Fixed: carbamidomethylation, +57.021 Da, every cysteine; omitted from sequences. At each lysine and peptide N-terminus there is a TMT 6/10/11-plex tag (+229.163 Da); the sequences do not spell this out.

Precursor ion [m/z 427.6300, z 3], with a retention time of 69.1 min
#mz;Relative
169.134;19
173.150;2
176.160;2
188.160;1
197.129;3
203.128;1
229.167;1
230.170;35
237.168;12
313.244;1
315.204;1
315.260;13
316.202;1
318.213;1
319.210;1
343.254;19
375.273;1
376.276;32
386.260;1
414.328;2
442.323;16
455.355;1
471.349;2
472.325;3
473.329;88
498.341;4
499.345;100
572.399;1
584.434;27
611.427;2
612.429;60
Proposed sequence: IVGIPVPK (confident)
PTMs: only the fixed ones
Protein match: Myopalladin (Mypn, Q5DTJ9)
Position in protein: 964-971
Protein's organism: Mus musculus
Neutral mass: 1279.868 Da
Order not fixed by the main ion series: none
Peak assignments:
internal PV-28 169.134
internal PV 197.129
cleaved tag 230.170
y2(2+) 237.168
a1 315.260
b1 343.254
y1 376.276
a2 414.328
b2 442.323
a3 471.349
y2 473.329
b3 499.345
y3 572.399
a4 584.434
b4 612.429

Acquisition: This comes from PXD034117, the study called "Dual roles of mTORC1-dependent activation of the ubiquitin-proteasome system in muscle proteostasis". organism=Mus musculus. Sample conditions: material: skeletal muscle. Peptides were produced with trypsin as the protease. These spectra were measured on Q Exactive HF.